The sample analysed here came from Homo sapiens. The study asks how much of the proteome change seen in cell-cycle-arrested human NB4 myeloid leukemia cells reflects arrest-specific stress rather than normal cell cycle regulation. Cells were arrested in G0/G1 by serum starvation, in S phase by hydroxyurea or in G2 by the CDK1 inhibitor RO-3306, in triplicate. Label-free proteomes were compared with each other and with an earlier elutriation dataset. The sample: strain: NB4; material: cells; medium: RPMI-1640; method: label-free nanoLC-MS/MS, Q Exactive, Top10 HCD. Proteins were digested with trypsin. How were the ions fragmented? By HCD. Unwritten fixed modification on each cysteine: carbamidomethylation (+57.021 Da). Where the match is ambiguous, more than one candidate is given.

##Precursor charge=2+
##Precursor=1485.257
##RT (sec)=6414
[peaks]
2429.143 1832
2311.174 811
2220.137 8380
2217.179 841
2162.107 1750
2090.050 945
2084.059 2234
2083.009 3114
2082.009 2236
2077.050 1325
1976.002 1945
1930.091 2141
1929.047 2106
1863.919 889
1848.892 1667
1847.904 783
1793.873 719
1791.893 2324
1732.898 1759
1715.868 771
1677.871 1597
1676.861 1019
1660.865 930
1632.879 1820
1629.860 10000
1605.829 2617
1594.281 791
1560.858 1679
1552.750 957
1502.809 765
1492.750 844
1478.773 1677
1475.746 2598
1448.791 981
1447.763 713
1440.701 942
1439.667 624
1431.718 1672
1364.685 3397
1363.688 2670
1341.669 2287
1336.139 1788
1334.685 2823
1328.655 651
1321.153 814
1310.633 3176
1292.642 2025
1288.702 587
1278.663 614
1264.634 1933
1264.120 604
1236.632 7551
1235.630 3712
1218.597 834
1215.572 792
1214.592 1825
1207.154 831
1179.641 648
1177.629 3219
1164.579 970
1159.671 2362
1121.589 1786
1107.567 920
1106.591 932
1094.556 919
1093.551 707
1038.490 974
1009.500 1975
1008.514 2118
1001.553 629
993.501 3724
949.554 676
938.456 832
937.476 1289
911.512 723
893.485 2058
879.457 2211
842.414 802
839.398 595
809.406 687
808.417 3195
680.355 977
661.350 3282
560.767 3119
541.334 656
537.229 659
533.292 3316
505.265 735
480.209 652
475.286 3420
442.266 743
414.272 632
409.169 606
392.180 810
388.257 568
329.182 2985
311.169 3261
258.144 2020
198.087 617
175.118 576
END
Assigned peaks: b12 at 1236.632, y9 at 993.501, y4 at 475.286, b13 at 1364.685, y6 at 661.350, b4-H2O at 311.169, y11 at 1177.629, y7 at 808.417, b4 at 329.182, y13 at 1363.688, b15 at 1605.829, precursor-H2O^2+ at 1475.746, b17 at 1791.893, y8 at 879.457, b10 at 1008.514, b9 at 893.485, y12 at 1292.642, b3 at 258.144, b19 at 1976.002, y22^2+ at 1214.592, b11 at 1121.589, y16 at 1732.898, y17 isotope at 1848.892, b16 isotope at 1677.871, b16 at 1676.861, b20 at 2090.050, y10 at 1106.591, b12-H2O at 1218.597, y17 at 1847.904, y16-NH3 at 1715.868, b5 at 442.266, b6 at 541.334, a5 at 414.272, y23^2+ at 1264.120, y3 at 388.257
Best match: SGLAIVSQHDLDQLQADAINAFGESLQK isolated at M+1
Certainty: 90%
PTMs: none
From protein: Nuclear pore complex protein Nup205 (NUP205, Q92621)
Protein's organism: Homo sapiens
Measured neutral mass: 2968.499 Da (M+1 peak)